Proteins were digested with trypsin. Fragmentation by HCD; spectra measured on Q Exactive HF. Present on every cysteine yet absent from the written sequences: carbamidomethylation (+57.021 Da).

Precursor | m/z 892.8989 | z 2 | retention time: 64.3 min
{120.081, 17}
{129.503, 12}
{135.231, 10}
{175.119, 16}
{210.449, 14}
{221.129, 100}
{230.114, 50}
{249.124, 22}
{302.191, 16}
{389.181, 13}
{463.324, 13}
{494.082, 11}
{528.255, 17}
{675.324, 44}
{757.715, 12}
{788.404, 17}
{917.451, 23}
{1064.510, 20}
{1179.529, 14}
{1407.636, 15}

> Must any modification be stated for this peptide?
None.

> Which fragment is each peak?
  175.119 y1 +R
  528.255 y4 +SHE
  675.324 y5 +F
  788.404 y6 +I
  917.451 y7 +E
  1064.510 y8 +F
  1179.529 y9 +D
  1407.636 y12 +GGN
  249.124 b2 +TF
  221.129 a2
  120.081 immonium F

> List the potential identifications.
1. TFEGGNDFEIFSHER 0.99

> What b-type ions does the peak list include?
b2.

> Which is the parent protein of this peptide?
Phosphomannomutase (PTTT1_LOCUS18831, A0A8J9SUG9), residues 96 to 110.